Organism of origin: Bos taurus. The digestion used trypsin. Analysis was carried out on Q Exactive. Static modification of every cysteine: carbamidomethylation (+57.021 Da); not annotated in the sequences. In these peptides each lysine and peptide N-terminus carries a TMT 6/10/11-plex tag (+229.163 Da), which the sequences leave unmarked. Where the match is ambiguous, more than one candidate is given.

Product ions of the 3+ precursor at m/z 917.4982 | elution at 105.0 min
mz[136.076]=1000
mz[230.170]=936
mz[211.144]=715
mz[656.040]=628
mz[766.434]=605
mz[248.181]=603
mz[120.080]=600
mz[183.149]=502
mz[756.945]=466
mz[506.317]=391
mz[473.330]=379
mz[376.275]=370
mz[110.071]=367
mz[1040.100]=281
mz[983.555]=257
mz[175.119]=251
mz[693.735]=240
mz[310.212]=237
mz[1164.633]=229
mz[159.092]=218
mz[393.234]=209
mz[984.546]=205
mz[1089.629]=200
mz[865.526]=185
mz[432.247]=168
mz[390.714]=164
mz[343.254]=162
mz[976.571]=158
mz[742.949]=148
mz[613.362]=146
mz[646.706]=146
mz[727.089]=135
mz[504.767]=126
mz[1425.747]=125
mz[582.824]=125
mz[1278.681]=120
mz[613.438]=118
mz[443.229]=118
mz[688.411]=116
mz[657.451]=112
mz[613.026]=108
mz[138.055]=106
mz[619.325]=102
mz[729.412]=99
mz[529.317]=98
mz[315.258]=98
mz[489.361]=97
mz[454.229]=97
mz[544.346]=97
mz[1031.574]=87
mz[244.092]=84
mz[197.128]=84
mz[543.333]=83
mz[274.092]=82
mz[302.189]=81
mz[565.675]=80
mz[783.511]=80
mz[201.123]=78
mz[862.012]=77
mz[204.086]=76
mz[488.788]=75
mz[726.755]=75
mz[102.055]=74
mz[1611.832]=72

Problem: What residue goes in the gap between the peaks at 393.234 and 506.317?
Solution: The difference is 113.083, which corresponds to leucine or isoleucine (L/I), residue mass 113.084.

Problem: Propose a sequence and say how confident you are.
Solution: YIPYPLYSVFNPSDHDLVLIR
Conf.: almost certain, 99%
Could also be: none found

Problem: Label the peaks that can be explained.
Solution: 110.071 = immonium H; 120.080 = immonium F; 136.076 = immonium Y; 175.119 = y1; 230.170 = intact tag; 393.234 = b1; 506.317 = b2; 582.824 = y10(2+); 613.438 = y5; 766.434 = b4; 865.526 = y7; 976.571 = b6; 1164.633 = y10; 1278.681 = y11; 1425.747 = y12

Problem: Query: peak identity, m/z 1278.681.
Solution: That peak, m/z 1278.681, is y11: the last 11 residues (NPSDHDLVLIR), charge 1+.

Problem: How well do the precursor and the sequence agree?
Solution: Computed m/z 917.4967, giving +1.7 ppm error.